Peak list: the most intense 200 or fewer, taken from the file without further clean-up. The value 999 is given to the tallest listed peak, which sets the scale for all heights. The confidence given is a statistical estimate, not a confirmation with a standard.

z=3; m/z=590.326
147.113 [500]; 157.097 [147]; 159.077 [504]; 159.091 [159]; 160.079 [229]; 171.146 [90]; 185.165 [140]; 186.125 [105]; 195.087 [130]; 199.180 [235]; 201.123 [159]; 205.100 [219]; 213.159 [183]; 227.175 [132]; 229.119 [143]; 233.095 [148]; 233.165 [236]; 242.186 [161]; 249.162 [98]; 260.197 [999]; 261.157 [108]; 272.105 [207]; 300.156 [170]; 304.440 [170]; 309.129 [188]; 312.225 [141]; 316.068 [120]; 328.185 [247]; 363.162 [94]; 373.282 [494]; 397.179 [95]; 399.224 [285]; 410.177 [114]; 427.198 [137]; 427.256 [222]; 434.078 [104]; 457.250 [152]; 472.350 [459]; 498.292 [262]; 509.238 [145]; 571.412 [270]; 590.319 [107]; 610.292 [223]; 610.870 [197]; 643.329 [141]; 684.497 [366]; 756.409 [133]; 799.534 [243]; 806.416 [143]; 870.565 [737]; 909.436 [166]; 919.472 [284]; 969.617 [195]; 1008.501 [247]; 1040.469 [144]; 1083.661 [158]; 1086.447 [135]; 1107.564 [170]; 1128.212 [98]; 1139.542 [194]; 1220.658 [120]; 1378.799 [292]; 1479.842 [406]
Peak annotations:
* 147.113 = y1
* 260.197 = y2
* 373.282 = y3
* 472.350 = y4
* 571.412 = y5
* 684.497 = y6
* 799.534 = y7
* 870.565 = y8
* 969.617 = y9
* 1083.661 = y10
* 610.870 = y11²⁺
* 1378.799 = y13
* 1479.842 = y14
* 159.077 = b2
* 242.186 = y2-H2O
* 272.105 = b3-H2O
* 185.165 = LV-CO internal
* 195.087 = GH internal
* 199.180 = IL-CO internal
* 201.123 = DL-CO internal
* 205.100 = TM-CO internal
* 213.159 = LV internal
* 227.175 = IL internal
* 229.119 = DL internal
* 233.095 = TM internal
* 300.156 = ADL internal
* 309.129 = GHN internal
* 328.185 = DLV internal
* 399.224 = VADL internal
* 410.177 = TGHN internal
* 427.256 = DLVV internal
Call: GTMTTGHNVADLVVILK
Estimated probability: 99%
Modified residues: none
Matched intensity: 65%
Protein match: Interleukin enhancer-binding factor 2 (ILF2, Q12905)
Species: Homo sapiens
Neutral mass: 1767.956 Da

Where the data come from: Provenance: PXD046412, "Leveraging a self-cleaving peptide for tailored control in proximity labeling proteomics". Source species: Homo sapiens. Proteins were proteolysed with trypsin. For these measurements the instrument was Q Exactive HF. Charge deconvolution was applied to those fragments whose charge was readable.